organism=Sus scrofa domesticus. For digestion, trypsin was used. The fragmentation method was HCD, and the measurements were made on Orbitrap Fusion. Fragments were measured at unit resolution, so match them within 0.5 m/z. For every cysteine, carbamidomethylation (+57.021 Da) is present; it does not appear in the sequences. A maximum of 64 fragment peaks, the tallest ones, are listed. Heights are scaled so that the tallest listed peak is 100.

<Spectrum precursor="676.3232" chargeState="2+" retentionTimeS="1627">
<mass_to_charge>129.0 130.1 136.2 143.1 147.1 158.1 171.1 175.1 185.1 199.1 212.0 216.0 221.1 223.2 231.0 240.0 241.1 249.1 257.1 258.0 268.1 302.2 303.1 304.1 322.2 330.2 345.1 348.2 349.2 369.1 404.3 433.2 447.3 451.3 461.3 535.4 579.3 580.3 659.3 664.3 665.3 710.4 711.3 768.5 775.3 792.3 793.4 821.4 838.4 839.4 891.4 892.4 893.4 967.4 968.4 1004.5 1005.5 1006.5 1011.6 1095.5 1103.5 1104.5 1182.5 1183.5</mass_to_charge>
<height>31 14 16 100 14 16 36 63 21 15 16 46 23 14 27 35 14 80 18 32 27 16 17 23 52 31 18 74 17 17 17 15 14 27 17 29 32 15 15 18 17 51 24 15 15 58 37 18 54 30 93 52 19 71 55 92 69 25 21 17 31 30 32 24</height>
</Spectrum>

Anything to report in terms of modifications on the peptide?
Yes. The peptide carries the following: oxidation on M1.

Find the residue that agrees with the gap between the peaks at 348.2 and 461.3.
It works out to 113.1, which fits leucine or isoleucine (L/I) (residue mass 113.1).

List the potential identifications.
M(ox)TVIVQEMGGDR
P(correct): 0.99

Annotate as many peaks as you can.
y1 (175.1) | y4 (404.3) | y6 (664.3) | y7 (792.3) | y8 (891.4) | y9 (1004.5) | y10 (1103.5) | b2 (249.1) | b3 (348.2) | b4 (461.3) | y1-NH3 (158.1) | y7-NH3 (775.3) | b2-H2O (231.0) | a2 (221.1) | a4 (433.2) | y7 13C (793.4) | y8 13C (892.4)

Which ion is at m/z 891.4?
Ion y8 is the peak at m/z 891.4: the last 8 residues (VQEMGGDR), charge 1+.